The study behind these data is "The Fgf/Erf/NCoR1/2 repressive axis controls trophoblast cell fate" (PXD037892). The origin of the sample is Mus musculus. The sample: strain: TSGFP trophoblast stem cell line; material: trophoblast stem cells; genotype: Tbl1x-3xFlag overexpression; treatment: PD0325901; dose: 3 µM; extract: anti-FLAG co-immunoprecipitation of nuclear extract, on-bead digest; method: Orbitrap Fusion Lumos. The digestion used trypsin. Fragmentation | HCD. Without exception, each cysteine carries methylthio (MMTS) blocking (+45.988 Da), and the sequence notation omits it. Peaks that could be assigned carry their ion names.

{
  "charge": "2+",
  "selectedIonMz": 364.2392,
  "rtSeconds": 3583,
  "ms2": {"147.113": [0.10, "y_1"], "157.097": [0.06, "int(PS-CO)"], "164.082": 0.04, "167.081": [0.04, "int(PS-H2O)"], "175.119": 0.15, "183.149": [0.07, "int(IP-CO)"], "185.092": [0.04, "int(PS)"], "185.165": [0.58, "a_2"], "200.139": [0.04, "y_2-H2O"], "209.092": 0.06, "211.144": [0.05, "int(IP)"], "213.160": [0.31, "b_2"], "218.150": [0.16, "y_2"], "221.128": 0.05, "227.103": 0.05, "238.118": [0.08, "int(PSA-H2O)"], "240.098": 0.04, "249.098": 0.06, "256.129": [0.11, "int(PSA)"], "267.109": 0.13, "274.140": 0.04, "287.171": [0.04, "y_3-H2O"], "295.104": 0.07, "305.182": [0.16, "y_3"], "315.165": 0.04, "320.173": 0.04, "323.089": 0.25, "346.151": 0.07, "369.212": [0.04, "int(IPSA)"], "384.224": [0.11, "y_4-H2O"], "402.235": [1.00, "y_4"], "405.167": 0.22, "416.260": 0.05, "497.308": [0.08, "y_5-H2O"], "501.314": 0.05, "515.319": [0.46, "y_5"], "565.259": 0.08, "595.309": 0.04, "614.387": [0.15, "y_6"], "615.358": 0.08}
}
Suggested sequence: IVIPSAK [0.99]
Precursor error: -0.2 ppm
Bond coverage: 6 of 6
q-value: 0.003
From protein: Origin recognition complex subunit 1 (Orc1, Q8CFY7)
Protein positions: 226-232
Species: Mus musculus
Observed mass: 726.464 Da